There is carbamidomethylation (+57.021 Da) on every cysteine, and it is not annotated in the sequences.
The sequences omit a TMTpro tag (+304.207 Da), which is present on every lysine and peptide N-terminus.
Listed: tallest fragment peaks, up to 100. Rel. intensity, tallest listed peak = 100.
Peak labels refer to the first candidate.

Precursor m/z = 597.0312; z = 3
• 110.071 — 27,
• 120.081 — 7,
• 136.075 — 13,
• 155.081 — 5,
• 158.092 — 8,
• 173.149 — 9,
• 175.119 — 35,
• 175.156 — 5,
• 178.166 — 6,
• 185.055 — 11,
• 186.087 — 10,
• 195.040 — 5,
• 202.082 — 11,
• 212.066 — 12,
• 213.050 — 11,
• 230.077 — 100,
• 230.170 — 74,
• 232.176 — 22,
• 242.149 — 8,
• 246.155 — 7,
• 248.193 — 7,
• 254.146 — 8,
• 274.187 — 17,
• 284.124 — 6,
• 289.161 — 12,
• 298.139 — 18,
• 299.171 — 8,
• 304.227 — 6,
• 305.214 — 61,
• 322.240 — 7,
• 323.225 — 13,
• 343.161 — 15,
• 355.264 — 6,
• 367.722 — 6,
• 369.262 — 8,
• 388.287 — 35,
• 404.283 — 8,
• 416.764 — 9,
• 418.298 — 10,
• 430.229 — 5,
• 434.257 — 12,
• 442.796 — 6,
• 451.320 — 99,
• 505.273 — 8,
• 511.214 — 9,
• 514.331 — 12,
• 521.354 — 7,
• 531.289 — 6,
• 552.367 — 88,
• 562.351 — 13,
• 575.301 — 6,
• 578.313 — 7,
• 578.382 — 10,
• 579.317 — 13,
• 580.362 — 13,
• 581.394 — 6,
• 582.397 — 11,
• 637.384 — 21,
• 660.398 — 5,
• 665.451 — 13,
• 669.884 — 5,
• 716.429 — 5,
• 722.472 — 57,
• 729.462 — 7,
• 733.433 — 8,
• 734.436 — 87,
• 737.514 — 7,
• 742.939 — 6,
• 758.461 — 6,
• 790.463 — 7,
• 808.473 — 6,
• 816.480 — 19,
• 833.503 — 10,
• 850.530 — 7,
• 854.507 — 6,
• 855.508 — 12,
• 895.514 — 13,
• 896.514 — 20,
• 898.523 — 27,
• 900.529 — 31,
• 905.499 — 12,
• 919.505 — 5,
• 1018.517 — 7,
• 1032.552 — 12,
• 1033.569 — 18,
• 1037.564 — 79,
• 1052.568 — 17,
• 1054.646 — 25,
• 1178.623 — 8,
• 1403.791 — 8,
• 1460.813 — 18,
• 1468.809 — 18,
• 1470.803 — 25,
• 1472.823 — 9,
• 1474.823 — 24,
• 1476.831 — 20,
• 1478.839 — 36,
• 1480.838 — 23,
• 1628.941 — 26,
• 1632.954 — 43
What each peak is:
451.32,y1+
580.36,y2+
637.38,y3+
734.44,y4+
367.72,y4++
905.50,y6+
1052.57,y7+
737.51,b1+
369.26,b1++
442.80,b2++
669.88,b7++
562.35,y2-H2O+
716.43,y4-H2O+
120.08,F immonium
305.21,whole tag
Peptide call: KFGNPGEK [99%]
PTMs: only the fixed ones
Chemical formula: C63[13C]21H136N14[15N]6O21
Precursor error: +0.1 ppm
Intensity explained: 20%
Backbone bonds with an ion: 6 of 7
Neutral mass: 1788.072 Da

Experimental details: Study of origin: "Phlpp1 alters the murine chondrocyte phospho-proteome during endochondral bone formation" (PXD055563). The sample was obtained from Mus musculus. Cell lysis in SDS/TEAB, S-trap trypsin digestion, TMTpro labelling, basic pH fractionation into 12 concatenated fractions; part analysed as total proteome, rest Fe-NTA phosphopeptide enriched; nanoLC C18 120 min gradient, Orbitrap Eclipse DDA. The sample: material: chondrocytes; extract: total protein (unenriched); fraction: 05. Protease: trypsin.